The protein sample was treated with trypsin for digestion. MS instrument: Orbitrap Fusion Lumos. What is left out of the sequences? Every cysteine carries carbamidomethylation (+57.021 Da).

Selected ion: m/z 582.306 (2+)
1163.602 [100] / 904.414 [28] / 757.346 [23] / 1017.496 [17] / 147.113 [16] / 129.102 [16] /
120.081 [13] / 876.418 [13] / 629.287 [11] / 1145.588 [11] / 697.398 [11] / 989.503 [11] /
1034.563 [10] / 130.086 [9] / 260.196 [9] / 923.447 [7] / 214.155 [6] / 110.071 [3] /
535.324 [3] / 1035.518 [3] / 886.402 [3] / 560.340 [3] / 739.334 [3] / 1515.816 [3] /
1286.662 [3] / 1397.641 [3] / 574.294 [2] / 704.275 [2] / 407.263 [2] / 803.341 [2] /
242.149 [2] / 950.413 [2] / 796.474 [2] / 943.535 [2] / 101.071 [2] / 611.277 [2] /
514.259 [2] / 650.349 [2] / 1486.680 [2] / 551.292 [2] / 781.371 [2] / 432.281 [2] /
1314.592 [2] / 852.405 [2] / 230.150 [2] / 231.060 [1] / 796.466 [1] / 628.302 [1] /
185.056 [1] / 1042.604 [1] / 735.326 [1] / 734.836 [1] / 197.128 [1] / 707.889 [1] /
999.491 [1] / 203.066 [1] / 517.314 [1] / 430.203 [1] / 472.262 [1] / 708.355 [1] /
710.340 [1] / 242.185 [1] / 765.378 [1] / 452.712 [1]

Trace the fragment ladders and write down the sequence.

Since the precursor at m/z 582.306 has charge 2+, its neutral mass is 1162.597 Da.

The y series is read from the C-terminus and starts from water plus a proton (19.018):
y1 147.113: +128.095 = K
y2 260.196: +113.083 = L/I
y3 407.263: +147.067 = F
y4 535.324: +128.061 = Q
y5 650.349: +115.025 = D
y6 765.378: +115.029 = D
y8 1034.563: +269.185 = a gap consistent with L/I + R
Step from the final y ion to the whole peptide (MH+): 129.04 = E

b series (read from the N-terminus; start 1.007, a proton):
b? 514.259: +513.252 = an unassigned stretch
b? 629.287: +115.028 = D
b? 757.346: +128.059 = Q
b? 904.414: +147.068 = F
b? 1017.496: +113.082 = L/I
The gap from the last b ion to the whole peptide (MH+, less water) is 128.10, which corresponds to K

So far the sequence reads E[269.185 Da]DDQFLK, with masses in place of the unread parts. Any L could be I.

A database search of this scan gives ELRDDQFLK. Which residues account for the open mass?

- LR: calculated 269.185, observed 269.185
Peptide mass: 1162.598 Da (calculated).

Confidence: 99%
Ions assigned: 101.071: immonium Q, 120.081: immonium F, 129.102: y1-H2O, 130.086: y1-NH3, 147.113: y1, 242.185: y2-H2O, 260.196: y2, 407.263: y3, 452.712: b7(2+), 514.259: b4, 517.314: y4-H2O, 535.324: y4, 611.277: b5-H2O, 629.287: b5, 650.349: y5, 739.334: b6-H2O, 757.346: b6, 765.378: y6, 876.418: a7, 886.402: b7-H2O, 904.414: b7, 989.503: a8, 999.491: b8-H2O, 1017.496: b8, 1034.563: y8, 1163.602: precursor